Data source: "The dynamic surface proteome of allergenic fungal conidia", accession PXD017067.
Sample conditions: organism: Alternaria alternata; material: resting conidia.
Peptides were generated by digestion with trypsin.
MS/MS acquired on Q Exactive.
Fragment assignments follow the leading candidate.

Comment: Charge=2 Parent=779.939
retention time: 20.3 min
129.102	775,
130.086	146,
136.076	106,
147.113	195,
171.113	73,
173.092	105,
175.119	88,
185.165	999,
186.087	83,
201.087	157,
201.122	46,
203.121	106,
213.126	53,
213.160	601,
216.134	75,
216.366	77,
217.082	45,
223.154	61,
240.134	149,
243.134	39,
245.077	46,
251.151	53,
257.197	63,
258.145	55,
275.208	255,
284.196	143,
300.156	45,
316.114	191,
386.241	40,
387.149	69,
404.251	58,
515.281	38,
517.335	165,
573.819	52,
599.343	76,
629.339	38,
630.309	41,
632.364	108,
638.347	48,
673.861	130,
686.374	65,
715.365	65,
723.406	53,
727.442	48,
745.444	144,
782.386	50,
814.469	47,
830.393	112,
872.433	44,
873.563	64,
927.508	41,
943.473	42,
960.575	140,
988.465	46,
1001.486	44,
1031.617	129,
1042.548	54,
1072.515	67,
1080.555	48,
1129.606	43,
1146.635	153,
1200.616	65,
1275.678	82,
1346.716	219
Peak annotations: {"y1": 147.113, "y2": 275.208, "y3": 404.251, "y4": 517.335, "y5": 632.364, "y6": 745.444, "y8": 960.575, "y9": 1031.617, "y10": 1146.635, "y10²⁺": 573.819, "y11": 1275.678, "y11²⁺": 638.347, "y12": 1346.716, "y12²⁺": 673.861, "b2": 213.160, "b3": 284.196, "b9": 927.508, "b10": 1042.548, "y1-H2O": 129.102, "y1-NH3": 130.086, "y2-H2O": 257.197, "y3-H2O": 386.241, "y6-H2O": 727.442, "y10-NH3": 1129.606, "y11-H2O²⁺": 629.339, "a2": 185.165, "int VA": 171.113, "int AE-CO": 173.092, "int AE": 201.087, "int SK": 216.134, "int ED-CO": 217.082, "int EK-H2O": 240.134, "int LE": 243.134, "int ED": 245.077, "int EK": 258.145, "int VAE": 300.156, "int AED": 316.114, "int AEDA": 387.149}
Peptide matches:
* LVAEDASKLDLEKK	99%
Modifications: none | Theoretical neutral mass: 1557.8614 Da | Matched intensity: 78% | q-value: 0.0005 | Protein match: Transaldolase (AA0117_g5183, A0A177DIQ1) | Residues: 264-277 | Precursor neutral mass: 1557.863 Da | Order taken from the database: L1-V2, S7-K8